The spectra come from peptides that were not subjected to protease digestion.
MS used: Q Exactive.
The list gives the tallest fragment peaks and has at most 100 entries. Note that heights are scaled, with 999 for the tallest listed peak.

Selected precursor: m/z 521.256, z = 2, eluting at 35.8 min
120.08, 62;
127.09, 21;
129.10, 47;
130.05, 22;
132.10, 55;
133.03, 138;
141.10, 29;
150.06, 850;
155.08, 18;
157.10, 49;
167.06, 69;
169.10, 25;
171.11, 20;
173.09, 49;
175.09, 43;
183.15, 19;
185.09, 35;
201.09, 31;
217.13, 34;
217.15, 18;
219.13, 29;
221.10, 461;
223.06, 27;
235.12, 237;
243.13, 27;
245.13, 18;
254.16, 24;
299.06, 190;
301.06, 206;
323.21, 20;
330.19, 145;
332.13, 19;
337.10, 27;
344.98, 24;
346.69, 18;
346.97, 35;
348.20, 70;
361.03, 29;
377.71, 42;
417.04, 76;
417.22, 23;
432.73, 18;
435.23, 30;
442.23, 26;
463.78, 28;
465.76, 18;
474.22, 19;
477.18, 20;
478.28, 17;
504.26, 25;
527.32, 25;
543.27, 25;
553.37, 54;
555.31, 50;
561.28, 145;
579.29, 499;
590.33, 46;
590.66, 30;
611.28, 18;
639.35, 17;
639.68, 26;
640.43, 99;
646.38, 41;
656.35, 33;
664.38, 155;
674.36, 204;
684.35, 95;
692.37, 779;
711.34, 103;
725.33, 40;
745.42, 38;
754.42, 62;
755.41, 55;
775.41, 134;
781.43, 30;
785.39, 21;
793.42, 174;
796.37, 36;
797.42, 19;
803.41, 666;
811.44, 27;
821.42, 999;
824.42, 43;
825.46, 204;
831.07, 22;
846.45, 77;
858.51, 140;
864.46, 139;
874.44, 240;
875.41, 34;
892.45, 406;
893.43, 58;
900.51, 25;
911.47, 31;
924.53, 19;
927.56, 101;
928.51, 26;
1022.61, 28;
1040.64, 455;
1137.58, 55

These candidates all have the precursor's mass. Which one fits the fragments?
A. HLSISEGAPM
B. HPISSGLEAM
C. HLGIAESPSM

Option B. Matches among the b and y ions: 2 for A, 10 for B and 2 for C.

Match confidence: near certain, 99%
Fragment matches: y1 at 150.06 | int GL at 171.11 | int EA-CO at 173.09 | int EA at 201.09 | y2 at 221.10 | b2 at 235.12 | int LE at 243.13 | b3-H2O at 330.19 | y3-H2O at 332.13 | b7 2+ at 346.69 | b3 at 348.20 | b4-H2O at 417.22 | b4 at 435.23 | int PISSG at 442.23 | b5-H2O at 504.26 | int PISSGL at 555.31 | b6-H2O at 561.28 | b6 at 579.29 | a7 at 664.38 | b7-H2O at 674.36 | b7 at 692.37 | a8 at 793.42 | b8-H2O at 803.41 | b8 at 821.42 | a9 at 864.46 | b9-H2O at 874.44 | b9 at 892.45